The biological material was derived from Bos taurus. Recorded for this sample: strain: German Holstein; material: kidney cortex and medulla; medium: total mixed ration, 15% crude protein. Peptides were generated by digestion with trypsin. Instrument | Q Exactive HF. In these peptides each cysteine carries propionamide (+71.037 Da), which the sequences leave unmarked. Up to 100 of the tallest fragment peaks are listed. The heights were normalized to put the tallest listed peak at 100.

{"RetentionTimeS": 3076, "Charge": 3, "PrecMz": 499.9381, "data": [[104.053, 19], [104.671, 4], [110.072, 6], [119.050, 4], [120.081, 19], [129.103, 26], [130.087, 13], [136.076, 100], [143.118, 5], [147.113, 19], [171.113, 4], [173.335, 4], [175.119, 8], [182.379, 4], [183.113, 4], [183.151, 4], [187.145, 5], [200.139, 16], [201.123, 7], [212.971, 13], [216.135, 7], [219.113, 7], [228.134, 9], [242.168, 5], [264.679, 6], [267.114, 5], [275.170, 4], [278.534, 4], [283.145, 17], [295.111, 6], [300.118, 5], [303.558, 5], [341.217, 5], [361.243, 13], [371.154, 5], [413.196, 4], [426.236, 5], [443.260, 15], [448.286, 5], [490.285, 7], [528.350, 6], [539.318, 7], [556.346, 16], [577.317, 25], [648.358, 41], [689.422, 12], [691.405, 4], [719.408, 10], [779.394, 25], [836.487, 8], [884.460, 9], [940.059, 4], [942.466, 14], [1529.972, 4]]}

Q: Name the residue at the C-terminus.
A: Lysine, symbol K.

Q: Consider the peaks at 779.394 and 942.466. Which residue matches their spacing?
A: Gap: 163.072 | Match: tyrosine (Y) | Residue mass: 163.063

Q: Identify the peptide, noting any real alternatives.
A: SKNILYMASETIK
Certainty: near certain

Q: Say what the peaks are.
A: 104.05 [Imm-M]; 129.10 [y1-H2O]; 130.09 [y1-NH3]; 136.08 [Imm-Y]; 147.11 [y1]; 200.14 [internal NI-CO]; 216.14 [b2]; 228.13 [internal NI]; 267.11 [internal YM-CO]; 295.11 [internal YM]; 341.22 [internal NIL]; 361.24 [y3]; 426.24 [b4-NH3]; 443.26 [b4]; 490.29 [y4]; 528.35 [a5]; 539.32 [b5-NH3]; 556.35 [b5]; 577.32 [y5]; 648.36 [y6]; 719.41 [b6]; 779.39 [y7]; 942.47 [y8]

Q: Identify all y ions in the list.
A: y1, y3, y4, y5, y6, y7 and y8.

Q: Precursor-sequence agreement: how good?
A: m/z (calc) = 499.9376; error = +1.1 ppm.

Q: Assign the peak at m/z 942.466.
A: mz=942.466; ion=y8; description=the last 8 residues (YMASETIK), charge 1+

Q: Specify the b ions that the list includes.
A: b2, b4, b5 and b6.